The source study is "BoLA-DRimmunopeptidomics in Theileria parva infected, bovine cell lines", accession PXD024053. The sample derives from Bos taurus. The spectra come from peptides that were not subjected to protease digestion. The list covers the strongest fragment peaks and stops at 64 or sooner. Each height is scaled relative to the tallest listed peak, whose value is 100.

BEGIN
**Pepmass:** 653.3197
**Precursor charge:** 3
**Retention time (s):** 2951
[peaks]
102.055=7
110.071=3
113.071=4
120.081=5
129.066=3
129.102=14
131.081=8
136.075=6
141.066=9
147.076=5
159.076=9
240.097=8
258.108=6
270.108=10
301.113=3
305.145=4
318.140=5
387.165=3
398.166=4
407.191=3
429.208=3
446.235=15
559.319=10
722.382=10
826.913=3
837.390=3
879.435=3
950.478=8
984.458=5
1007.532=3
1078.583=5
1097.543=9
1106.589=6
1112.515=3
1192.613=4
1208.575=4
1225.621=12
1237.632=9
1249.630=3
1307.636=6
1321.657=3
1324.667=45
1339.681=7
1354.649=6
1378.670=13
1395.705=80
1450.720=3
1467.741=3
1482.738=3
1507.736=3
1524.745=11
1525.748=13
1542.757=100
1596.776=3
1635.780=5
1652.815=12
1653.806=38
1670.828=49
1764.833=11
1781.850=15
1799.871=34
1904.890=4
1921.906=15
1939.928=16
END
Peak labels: 147.076: y1, 318.140: y3, 446.235: y4, 559.319: y5, 722.382: y6, 1106.589: y9, 1237.632: y10, 1324.667: y11, 1395.705: y12, 1542.757: y13, 1670.828: y14, 1799.871: y15, 159.076: b2, 129.066: y1-18, 301.113: y3-17, 429.208: y4-17, 1307.636: y11-17, 1378.670: y12-17, 1525.748: y13-17, 1652.815: y14-18, 1653.806: y14-17, 826.913: y14-18(2+), 1781.850: y15-18, 141.066: b2-18, 270.108: b3-18, 398.166: b4-18, 131.081: a2, 240.097: internal-EQ-18, 258.108: internal-EQ, 102.055: imm. E, 120.081: imm. F, 136.075: imm. Y
Likeliest peptide: GTEQFASMRDLYIKNGQ 99%
PTMs: none; Chemical formula: C84H132N24O28S; Bond coverage: 12 of 16; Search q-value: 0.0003; Measured neutral mass: 1956.937 Da